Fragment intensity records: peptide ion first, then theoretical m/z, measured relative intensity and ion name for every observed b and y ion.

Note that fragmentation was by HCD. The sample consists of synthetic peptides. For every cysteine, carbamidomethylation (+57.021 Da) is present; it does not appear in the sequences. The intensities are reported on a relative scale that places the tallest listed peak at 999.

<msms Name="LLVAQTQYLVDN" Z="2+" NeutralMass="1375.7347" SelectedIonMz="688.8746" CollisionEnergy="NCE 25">
<peak_mz>133.0608 227.1754 248.0877 326.2438 347.1561 397.2809 460.2402 525.3395 623.3035 626.3872 751.3621 754.4457 852.4098 917.5091 980.4683 1030.5931 1051.5055 1129.6616 1244.6885</peak_mz>
<int>440 170 999 80 240 40 80 70 80 50 20 130 30 340 10 300 20 130 50</int>
<ann>"y1" "b2" "y2" "b3" "y3" "b4" "y4" "b5" "y5" "b6" "y6" "b7" "y7" "b8" "y8" "b9" "y9" "b10" "b11"</ann>
</msms>

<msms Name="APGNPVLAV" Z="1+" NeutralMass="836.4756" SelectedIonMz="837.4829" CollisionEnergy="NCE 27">
<peak_mz>169.0972 302.2074 340.1616 437.2143 498.3286 536.2827 612.3715 649.3668 669.3930 720.4039 766.4457</peak_mz>
<int>30 50 420 70 689 729 30 999 20 609 100</int>
<ann>"b2" "y3" "b4" "b5" "y5" "b6" "y6" "b7" "y7" "b8" "y8"</ann>
</msms>

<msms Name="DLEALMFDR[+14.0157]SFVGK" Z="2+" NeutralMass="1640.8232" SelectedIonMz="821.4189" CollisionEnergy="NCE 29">
<peak_mz>147.1128 204.1343 229.1183 303.2027 358.1609 429.1980 450.2711 537.3031 542.2820 607.3235 642.8421 673.3225 763.9054 822.4468 969.5153 1100.5558 1192.5667 1213.6398 1284.6769 1339.6351 1413.7195 1438.7035 1495.7250</peak_mz>
<int>180 849 529 300 669 929 70 70 380 220 350 80 300 240 679 999 180 549 290 320 190 619 90</int>
<ann>"y1" "y2" "b2" "y3" "b3" "b4" "y4" "y5" "b5" "y10++" "y11++" "b6" "y13++" "y7" "y8" "y9" "b10" "y10" "y11" "b11" "y12" "b12" "b13"</ann>
</msms>

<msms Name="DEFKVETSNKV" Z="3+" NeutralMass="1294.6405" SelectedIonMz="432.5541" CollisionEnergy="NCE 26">
<peak_mz>118.0863 245.0768 246.1812 274.6556 360.2242 374.6792 392.1452 447.2562 452.7585 526.2928 548.3038 590.8140 677.3464 748.3512 776.4149 904.5098</peak_mz>
<int>90 420 110 80 90 40 40 300 240 999 430 80 240 70 470 30</int>
<ann>"y1" "b2" "y2" "y5++" "y3" "b6++" "b3" "y4" "y8++" "y9++" "y5" "y10++" "y6" "b6" "y7" "y8"</ann>
</msms>

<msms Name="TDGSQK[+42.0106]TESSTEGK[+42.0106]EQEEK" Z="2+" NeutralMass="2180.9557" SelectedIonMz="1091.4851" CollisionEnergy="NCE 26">
<peak_mz>276.1554 405.1980 489.1940 533.2566 659.2995 662.2991 760.3472 832.4047 889.4261 911.4211 983.4478 1018.4688 1119.5165 1206.5485 1293.5804 1422.6230 1520.6711 1523.6708 1693.7762</peak_mz>
<int>80 130 120 290 380 500 110 90 959 120 240 160 480 559 769 699 140 999 320</int>
<ann>"y2" "y3" "b5" "y4" "b6" "y5" "b7" "y6" "y7" "y15++" "y17++" "y8" "y9" "y10" "y11" "y12" "b14" "y13" "y14"</ann>
</msms>

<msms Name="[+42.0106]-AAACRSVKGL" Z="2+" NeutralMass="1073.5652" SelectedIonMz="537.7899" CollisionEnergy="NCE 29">
<peak_mz>132.1019 185.0921 189.1234 256.1292 317.2183 410.2289 443.7318 445.7475 472.2426 503.3188 572.2609 659.2930 659.4199 758.3614 819.4506 886.4564 890.4877</peak_mz>
<int>60 440 210 230 370 40 50 180 470 30 40 130 100 999 200 280 180</int>
<ann>"y1" "b2" "y2" "b3" "y3" "y7++" "b8++" "y8++" "b9++" "y5" "b5" "b6" "y6" "b7" "y7" "b8" "y8"</ann>
</msms>

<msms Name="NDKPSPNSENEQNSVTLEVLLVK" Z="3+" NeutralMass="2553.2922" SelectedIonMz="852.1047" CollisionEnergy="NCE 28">
<peak_mz>147.1128 230.0771 246.1812 358.1721 359.2653 472.3493 542.2569 571.4178 606.7600 700.4603 771.3268 813.5444 840.3846 914.5921 969.4272 1013.6605 1083.4701 1100.6925 1163.1184 1212.5127 1214.7355 1342.7941</peak_mz>
<int>170 60 210 90 170 170 190 90 150 260 110 330 110 999 130 250 130 300 40 120 230 80</int>
<ann>"y1" "b2" "y2" "b3" "y3" "y4" "b5" "y5" "b11++" "y6" "b14++" "y7" "b8" "y8" "b9" "y9" "b10" "y10" "y21++" "b11" "y11" "y12"</ann>
</msms>

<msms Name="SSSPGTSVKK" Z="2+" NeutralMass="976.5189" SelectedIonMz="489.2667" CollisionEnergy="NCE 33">
<peak_mz>147.1128 175.0713 275.2078 358.7187 374.2762 402.2347 461.3082 562.3559 619.3774 716.4301 803.4622 890.4942</peak_mz>
<int>180 200 100 749 40 380 70 110 280 999 330 30</int>
<ann>"y1" "b2" "y2" "y7++" "y3" "y8++" "y4" "y5" "y6" "y7" "y8" "y9"</ann>
</msms>

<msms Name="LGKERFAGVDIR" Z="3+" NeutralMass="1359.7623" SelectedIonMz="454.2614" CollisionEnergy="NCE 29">
<peak_mz>171.1128 175.1190 288.2030 292.6794 366.2136 401.7321 403.2299 430.2429 467.2669 479.7771 531.7881 537.2905 559.3198 595.8356 624.3464</peak_mz>
<int>40 50 999 20 10 40 30 20 30 20 100 220 40 90 460</int>
<ann>"b2" "y1" "y2" "b5++" "b6++" "b7++" "y3" "b8++" "y8++" "b9++" "y9++" "b10++" "y5" "y10++" "y11++"</ann>
</msms>

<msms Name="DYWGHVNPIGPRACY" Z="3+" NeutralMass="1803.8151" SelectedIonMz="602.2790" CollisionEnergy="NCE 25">
<peak_mz>182.0812 279.0975 333.6550 342.1118 362.1658 436.6879 465.1768 467.2342 485.2143 541.7563 570.2671 642.3193 659.2573 666.3028 670.8300 723.3243 732.3625 758.3256 763.8697 812.3779 836.4083 872.3686 933.4611 969.4213 1047.5040</peak_mz>
<int>100 90 40 10 40 160 10 120 250 20 40 30 10 210 80 999 10 30 320 60 30 490 40 10 20</int>
<ann>"y1" "b2" "y5++" "y2" "y6++" "b7++" "b3" "y8++" "b8++" "b9++" "b10++" "y11++" "b5" "y5" "y12++" "y6" "b13++" "b6" "y13++" "b14++" "y7" "b7" "y8" "b8" "y9"</ann>
</msms>

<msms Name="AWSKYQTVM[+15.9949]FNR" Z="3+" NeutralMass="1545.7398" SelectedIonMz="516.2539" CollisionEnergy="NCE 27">
<peak_mz>175.1190 258.1237 289.1619 292.1365 341.6707 433.2138 436.2303 537.7555 583.2657 601.8030 636.3140 645.3190 682.3341 738.3586 764.3726 783.3818 865.4203 911.4404 1074.5037</peak_mz>
<int>30 290 30 40 20 30 130 20 450 80 160 999 100 110 30 100 70 70 110</int>
<ann>"y1" "b2" "y2" "y4++" "y5++" "b7++" "y3" "y8++" "y4" "y9++" "b5" "y10++" "y5" "y11++" "b6" "y6" "b7" "y7" "y8"</ann>
</msms>

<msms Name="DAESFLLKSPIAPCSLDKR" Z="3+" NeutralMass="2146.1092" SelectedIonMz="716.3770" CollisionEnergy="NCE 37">
<peak_mz>175.1190 187.0713 303.2139 316.1139 389.6974 403.1460 418.2408 438.2238 473.7424 531.3250 544.7848 550.2144 578.8108 601.3268 618.3569 622.3268 663.2985 686.3743 776.3825 778.3876 799.4584 875.4404 904.4775 946.4775 991.5095 1059.5615 1088.5623 1156.6143 1201.6464 1243.6464 1371.7413</peak_mz>
<int>220 350 999 130 40 80 50 330 70 40 10 50 40 20 210 30 130 40 70 290 10 819 20 230 180 40 10 190 20 120 30</int>
<ann>"y1" "b2" "y2" "b3" "y6++" "b4" "y3" "y7++" "y8++" "y4" "b10++" "b5" "y10++" "b11++" "y5" "y11++" "b6" "y12++" "b7" "y6" "y14++" "y7" "b8" "y8" "b9" "y9" "b10" "y10" "b11" "y11" "y12"</ann>
</msms>